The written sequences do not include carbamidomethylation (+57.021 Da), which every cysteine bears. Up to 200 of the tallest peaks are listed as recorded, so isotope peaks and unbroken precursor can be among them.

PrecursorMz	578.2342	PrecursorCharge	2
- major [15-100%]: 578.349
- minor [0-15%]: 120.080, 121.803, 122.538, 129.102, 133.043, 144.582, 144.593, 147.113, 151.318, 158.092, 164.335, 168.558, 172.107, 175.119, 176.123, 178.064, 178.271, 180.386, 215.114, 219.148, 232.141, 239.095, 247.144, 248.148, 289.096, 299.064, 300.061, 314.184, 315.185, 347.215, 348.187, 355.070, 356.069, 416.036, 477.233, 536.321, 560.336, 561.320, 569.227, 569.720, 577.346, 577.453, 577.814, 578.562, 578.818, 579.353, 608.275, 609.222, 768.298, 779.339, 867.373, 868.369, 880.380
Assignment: CQVCMESGGK
How sure: 0.99
Modified residues: only the fixed ones | Formula: C43H74N14O17S3 | Precursor mass error: +1.7 ppm | Share of listed intensity explained: 7% | Cleavages seen: 6 of 9 | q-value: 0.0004 | Protein: UDP-N-acetylglucosamine transferase subunit ALG13 (Alg13, Q9D8C3) | Location: 493-502 | Residues the ladder does not order: C1-Q2, S7-G9
Annotated peaks:
* 147.113 = y(1)+
* 348.187 = y(4)+
* 477.233 = y(5)+
* 608.275 = y(6)+
* 768.298 = y(7)+
* 867.373 = y(8)+
* 289.096 = b(2)+
* 129.102 = y(1)-H2O+
* 133.043 = a(1)+
* 569.227 = prec-H2O++
* 569.720 = prec-NH3++
* 868.369 = y(8)+ isotope

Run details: Species: Mus musculus. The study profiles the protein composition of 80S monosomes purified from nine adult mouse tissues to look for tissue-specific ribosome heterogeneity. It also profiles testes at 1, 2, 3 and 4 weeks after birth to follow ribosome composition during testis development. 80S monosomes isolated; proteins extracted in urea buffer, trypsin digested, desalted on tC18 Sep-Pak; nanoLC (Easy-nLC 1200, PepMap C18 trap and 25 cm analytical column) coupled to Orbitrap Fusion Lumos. Sample conditions: material: testis; time: 4 weeks postnatal; extract: 80S ribosome (monosome) proteins. Proteolytic enzyme: trypsin. The instrument was Orbitrap Fusion Lumos, and the fragmentation method was HCD.